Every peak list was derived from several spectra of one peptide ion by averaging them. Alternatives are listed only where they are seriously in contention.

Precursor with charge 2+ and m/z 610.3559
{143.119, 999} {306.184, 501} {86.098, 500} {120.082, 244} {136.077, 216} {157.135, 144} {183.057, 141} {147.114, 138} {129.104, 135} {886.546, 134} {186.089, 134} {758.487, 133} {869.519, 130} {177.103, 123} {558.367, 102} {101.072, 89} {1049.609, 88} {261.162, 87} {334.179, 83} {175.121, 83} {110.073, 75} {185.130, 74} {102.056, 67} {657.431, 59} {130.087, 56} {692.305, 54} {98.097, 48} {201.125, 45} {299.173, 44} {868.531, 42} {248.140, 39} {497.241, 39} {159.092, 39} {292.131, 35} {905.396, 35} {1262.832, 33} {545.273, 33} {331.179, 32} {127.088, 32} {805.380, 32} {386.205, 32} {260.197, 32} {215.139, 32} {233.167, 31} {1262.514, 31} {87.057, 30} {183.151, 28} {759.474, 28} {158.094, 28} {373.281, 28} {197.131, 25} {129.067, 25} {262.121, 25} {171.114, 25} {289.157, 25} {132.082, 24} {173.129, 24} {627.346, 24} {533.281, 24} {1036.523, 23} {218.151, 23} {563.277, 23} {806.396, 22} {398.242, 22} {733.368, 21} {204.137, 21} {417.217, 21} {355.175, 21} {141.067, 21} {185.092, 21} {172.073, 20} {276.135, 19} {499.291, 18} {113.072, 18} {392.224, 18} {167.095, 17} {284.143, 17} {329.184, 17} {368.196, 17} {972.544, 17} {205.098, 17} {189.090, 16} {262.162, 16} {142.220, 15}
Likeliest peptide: (+57.02)-LYQTVGQLIK, near certain, 99%
Modified residues: carbamidomethylation on the N-terminus
Cleavages seen: 8 of 9
Source protein: Fructokinase (mak, P23917)
Location: 260-269
Annotated peaks: immonium L/I at 86.098, immonium Q at 101.072, y1-H2O at 129.104, y1-NH3 at 130.087, immonium Y at 136.077, a1 at 143.119, y1 at 147.114, int GQ-CO at 158.094, b1 at 171.114, int TV-CO at 173.129, int GQ at 186.089, int TV at 201.125, y2 at 260.197, int YQ at 292.131, int GQL at 299.173, a2 at 306.184, int QTV at 329.184, b2 at 334.179, y3 at 373.281, int QTVG at 386.205, int VGQL at 398.242, b4-H2O at 545.273, y5 at 558.367, b4 at 563.277, y6 at 657.431, y7 at 758.487, y8-H2O at 868.531, y8-NH3 at 869.519, y8 at 886.546, y9 at 1049.609

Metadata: The material is from Escherichia coli. Fragmentation technique: HCD.